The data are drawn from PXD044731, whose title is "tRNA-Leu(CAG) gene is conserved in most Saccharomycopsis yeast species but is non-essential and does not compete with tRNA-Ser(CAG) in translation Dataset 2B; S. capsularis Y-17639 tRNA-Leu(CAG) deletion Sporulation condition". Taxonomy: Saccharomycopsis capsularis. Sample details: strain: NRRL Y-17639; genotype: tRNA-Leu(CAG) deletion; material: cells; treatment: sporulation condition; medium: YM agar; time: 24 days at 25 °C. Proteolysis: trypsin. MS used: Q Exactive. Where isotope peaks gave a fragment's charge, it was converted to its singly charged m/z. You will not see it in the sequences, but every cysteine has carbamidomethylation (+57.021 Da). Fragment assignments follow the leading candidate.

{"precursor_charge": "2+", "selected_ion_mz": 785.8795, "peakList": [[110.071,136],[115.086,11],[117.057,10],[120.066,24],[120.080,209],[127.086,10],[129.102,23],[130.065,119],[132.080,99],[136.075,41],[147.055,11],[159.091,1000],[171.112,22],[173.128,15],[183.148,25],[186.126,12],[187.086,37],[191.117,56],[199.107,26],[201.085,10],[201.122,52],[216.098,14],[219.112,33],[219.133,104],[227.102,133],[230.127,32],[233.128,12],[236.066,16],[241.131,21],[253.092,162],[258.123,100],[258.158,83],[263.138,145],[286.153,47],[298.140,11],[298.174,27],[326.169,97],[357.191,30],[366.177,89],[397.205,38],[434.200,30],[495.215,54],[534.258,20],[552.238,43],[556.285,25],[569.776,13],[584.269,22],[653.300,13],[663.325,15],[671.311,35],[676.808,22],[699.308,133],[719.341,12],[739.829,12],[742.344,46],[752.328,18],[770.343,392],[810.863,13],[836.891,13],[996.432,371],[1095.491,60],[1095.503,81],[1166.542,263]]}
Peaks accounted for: y1 +T (120.07); y2 +V (219.13); b2 +DH (253.09); b3 +I (366.18); b4 +E (495.22); b5 +G (552.24); b6 +F (699.31); b7 +A (770.34); b8++ +P (434.20); b9 +E (996.43); b10 +V (1095.50); b11 +A (1166.54); b12++ +W (676.81); y2-H2O (201.12); b7-H2O (752.33); a6 (671.31); a7 (742.34); int. VA (171.11); int. FA-CO (191.12); int. PE-CO (199.11); int. FA (219.11); int. PE (227.10); int. AW-CO (230.13); int. AW (258.12); int. WV-CO (258.16); int. WV (286.15); int. APE (298.14); int. PEV (326.17); int. VAW (357.19); int. APEV (397.21); immonium H (110.07); immonium F (120.08); immonium W (159.09)
Possible identities:
- DHIEGFAPEVAWVT, probability 0.99
Mods: none | Formula: C73H103N17O22 | Monoisotopic mass: 1569.7464 Da | Cleavages seen: 12 of 13 | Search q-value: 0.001 | Protein match: proline--tRNA ligase (DASC09_036560, A0AAV5QP41) | Cleavage: one end was not made by the enzyme